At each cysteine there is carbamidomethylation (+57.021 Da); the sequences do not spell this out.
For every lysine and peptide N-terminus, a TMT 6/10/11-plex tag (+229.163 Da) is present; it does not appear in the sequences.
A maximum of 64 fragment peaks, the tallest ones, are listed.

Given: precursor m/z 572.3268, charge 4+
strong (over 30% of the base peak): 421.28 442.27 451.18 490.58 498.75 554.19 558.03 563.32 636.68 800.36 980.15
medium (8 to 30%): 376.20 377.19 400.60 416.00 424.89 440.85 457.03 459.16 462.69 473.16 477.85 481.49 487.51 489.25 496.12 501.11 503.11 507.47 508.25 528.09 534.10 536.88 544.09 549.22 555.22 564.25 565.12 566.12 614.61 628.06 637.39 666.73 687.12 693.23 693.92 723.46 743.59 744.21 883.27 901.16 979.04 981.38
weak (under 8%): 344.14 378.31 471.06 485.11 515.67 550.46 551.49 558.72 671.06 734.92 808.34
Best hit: DNIDITLQW[+3.9949]LIQHSK, probability 0.85
PTMs: oxidation to kynurenine on W9
Chemical formula: C97[13C]8H170N24[15N]2O30
Cleavages seen: 6 of 14
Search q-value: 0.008
Precursor neutral mass: 2285.278 Da
Order taken from the database: D1-N2, I3-D4, T6-L7, Q8-L10, I11-S14
Peak annotations:
mz,ion
636.68,y8^2
498.75,b7-18^2
421.28,y5^2
800.36,b5 or y11^2
376.20,y1
723.46,b10^2
744.21,y10^2
459.16,b2
734.92,y10-18^2
344.14,b4^2

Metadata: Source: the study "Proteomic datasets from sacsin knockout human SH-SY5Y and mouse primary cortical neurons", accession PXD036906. The origin of the sample is Mus musculus. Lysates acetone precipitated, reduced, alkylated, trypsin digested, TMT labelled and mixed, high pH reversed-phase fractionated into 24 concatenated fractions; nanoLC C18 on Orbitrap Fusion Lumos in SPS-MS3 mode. Digested with trypsin. The method of fragmentation was CID. Fragment masses are of low resolution, good to about 0.5 m/z.